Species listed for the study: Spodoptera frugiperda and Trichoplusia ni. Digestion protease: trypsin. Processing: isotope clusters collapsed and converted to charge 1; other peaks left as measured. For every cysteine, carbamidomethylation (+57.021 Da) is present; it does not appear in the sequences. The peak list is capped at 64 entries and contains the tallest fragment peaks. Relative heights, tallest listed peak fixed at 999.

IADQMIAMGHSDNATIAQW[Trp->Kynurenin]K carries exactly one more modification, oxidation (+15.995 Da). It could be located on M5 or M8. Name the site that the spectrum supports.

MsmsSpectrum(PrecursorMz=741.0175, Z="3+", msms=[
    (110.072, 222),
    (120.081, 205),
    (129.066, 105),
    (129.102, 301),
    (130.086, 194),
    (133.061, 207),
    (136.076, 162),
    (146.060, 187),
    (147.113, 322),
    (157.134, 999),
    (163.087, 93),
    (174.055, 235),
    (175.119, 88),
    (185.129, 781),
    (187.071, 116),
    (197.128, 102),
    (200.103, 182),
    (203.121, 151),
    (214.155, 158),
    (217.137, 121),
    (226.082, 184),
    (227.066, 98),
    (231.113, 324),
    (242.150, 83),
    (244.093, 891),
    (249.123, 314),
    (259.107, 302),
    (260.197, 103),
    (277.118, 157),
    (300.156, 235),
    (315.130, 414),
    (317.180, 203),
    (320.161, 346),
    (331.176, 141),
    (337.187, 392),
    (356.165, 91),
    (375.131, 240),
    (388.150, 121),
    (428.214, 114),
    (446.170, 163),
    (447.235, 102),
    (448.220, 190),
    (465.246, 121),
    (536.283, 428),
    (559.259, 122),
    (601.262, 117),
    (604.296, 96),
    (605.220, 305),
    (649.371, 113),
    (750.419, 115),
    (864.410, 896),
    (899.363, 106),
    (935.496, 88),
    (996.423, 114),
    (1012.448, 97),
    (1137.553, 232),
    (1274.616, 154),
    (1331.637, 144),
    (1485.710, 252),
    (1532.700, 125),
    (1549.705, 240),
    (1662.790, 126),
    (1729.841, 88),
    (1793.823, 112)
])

Site assignment: M8 (IADQMIAM[Oxidation]GHSDNATIAQW[Trp->Kynurenin]K). When tested against b5 at 559.259, y14 at 1549.705 and y15 at 1662.790, the placement at M8 holds and the placement at M5 does not.

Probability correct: 0.90
Peak assignments: 110.072 [immonium H] | 129.102 [y1-H2O] | 130.086 [y1-NH3] | 147.113 [y1] | 157.134 [a2] | 185.129 [b2] | 187.071 [int(AD)] | 200.103 [int(AQ)] | 244.093 [int(DQ)] | 300.156 [b3] | 315.130 [int(ADQ)] | 320.161 [y2-NH3] | 337.187 [y2] | 375.131 [int(DQM)] | 428.214 [b4] | 446.170 [int(ADQM)] | 447.235 [y3-H2O] | 448.220 [y3-NH3] | 465.246 [y3] | 536.283 [y4] | 559.259 [b5] | 649.371 [y5] | 750.419 [y6] | 935.496 [y8] | 1137.553 [y10] | 1274.616 [y11] | 1331.637 [y12] | 1485.710 [y14-CH4SO] | 1549.705 [y14] | 1662.790 [y15] | 1729.841 [y16-CH4SO] | 1793.823 [y16]